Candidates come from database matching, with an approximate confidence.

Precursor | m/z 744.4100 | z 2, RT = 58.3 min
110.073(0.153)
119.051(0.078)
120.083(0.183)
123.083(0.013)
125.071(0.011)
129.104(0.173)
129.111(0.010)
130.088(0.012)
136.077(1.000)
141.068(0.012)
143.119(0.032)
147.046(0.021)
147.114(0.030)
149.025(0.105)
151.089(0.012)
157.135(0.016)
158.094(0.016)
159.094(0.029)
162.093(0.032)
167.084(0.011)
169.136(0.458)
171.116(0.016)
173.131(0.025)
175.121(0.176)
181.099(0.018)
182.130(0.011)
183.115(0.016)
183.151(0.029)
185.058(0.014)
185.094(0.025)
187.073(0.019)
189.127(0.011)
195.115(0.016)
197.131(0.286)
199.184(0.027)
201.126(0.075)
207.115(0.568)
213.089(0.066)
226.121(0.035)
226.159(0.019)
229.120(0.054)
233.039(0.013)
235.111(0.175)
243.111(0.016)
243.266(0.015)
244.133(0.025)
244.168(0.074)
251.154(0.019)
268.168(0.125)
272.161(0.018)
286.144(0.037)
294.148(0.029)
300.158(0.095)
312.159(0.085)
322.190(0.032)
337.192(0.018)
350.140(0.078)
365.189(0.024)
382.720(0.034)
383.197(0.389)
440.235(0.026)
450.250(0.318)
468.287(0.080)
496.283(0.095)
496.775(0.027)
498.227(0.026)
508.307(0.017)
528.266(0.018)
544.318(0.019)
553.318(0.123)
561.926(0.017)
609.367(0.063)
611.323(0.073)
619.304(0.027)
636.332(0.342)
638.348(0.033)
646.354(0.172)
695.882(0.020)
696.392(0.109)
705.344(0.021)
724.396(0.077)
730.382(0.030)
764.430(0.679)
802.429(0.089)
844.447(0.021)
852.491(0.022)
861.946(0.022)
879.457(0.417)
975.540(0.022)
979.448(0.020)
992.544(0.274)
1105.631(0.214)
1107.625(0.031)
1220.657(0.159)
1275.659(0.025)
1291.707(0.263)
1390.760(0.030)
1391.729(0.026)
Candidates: {"PVADLLDKWGAFR": 0.99}
Formula: C70H106N18O18; Mass error: +8.2 ppm; Species: Homo sapiens; Order taken from the database: G10-A11
Annotated peaks:
  175.121 y1
  322.190 y2
  450.250 y4
  636.332 y5
  764.430 y6
  382.720 y6^2
  879.457 y7
  440.235 y7^2
  992.544 y8
  496.775 y8^2
  1105.631 y9
  553.318 y9^2
  1220.657 y10
  646.354 y11^2
  1390.760 y12
  695.882 y12^2
  197.131 b2
  268.168 b3
  383.197 b4
  496.283 b5
  609.367 b6
  724.396 b7
  852.491 b8
  158.094 y1-17
  619.304 y5-17
  365.189 b4-18
  169.136 a2
  468.287 a5
  143.119 int. VA-28
  171.116 int. VA
  187.073 int. AD
  201.126 int. DL-28
  229.120 int. DL
  244.133 int. DK
  286.144 int. VAD
  300.158 int. ADL
  120.083 imm. F
  159.094 imm. W

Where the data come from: Sample: Homo sapiens. How were the ions fragmented? By HCD.